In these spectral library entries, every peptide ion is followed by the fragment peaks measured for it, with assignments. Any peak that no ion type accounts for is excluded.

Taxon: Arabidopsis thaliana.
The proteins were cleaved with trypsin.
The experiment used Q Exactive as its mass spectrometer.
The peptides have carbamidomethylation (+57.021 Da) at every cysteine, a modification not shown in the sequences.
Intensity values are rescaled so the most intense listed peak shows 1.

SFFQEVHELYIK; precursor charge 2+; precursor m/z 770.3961
(110.072, 0.07) "H immonium"
(120.081, 0.91) "F immonium"
(129.103, 0.23) "y1-H2O"
(130.086, 0.22) "y1-NH3"
(136.076, 0.22) "Y immonium"
(147.113, 0.40) "y1"
(207.113, 1.00) "a2"
(235.107, 0.43) "b2"
(258.108, 0.04) "int. QE"
(260.196, 0.09) "y2"
(267.108, 0.02) "int. HE"
(276.134, 0.17) "int. FQ"
(366.179, 0.03) "int. EVH"
(380.192, 0.05) "int. HEL"
(423.258, 0.05) "y3"
(495.218, 0.04) "int. EVHE"
(536.345, 0.14) "y4"
(543.256, 0.03) "int. HELY"
(571.301, 0.06) "y9-NH3^2"
(665.380, 0.08) "y5"
(802.446, 0.24) "y6"
(901.507, 0.17) "y7"
(1004.453, 0.06) "b8"
(1141.604, 0.04) "y9-NH3"
(1305.686, 0.10) "y10"
Match probability: 99%

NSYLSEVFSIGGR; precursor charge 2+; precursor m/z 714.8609
(120.081, 0.46) "F immonium"
(136.076, 1.00) "Y immonium"
(174.087, 0.10) "a2"
(175.119, 0.15) "y1"
(202.082, 0.23) "b2"
(219.149, 0.28) "int. VF-CO"
(247.144, 0.11) "int. VF"
(289.161, 0.06) "y3"
(347.136, 0.14) "b3-H2O"
(365.145, 0.34) "b3"
(384.236, 0.11) "y4-H2O"
(489.279, 0.08) "y5"
(636.347, 0.25) "y6"
(735.414, 0.17) "y7"
(864.459, 0.11) "y8"
(951.488, 0.58) "y9"
(1064.572, 0.26) "y10"
(1227.647, 0.07) "y11"
Match probability: 99%

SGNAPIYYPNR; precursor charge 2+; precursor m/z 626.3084
(87.056, 0.59) "N immonium"
(136.075, 0.16) "Y immonium"
(141.102, 0.13) "int. AP-CO"
(145.061, 0.17) "b2"
(158.092, 0.05) "y1-NH3"
(169.097, 0.08) "int. AP"
(172.071, 0.01) "int. GN"
(175.119, 0.13) "y1"
(183.149, 0.29) "int. PI-CO"
(211.144, 0.18) "int. PI"
(241.093, 0.05) "b3-H2O"
(259.104, 0.63) "b3"
(302.146, 0.03) "a4"
(313.112, 0.03) "b4-NH3"
(330.141, 0.17) "b4"
(369.188, 0.20) "y3-NH3"
(374.207, 0.13) "int. PIY"
(386.214, 0.30) "y3"
(461.745, 0.03) "y7^2"
(532.250, 0.03) "y4-NH3"
(549.279, 0.22) "y4"
(712.340, 0.50) "y5"
(825.425, 0.19) "y6"
(905.459, 0.03) "y7-NH3"
(922.475, 1.00) "y7"
(993.527, 0.03) "y8"
Match probability: 99%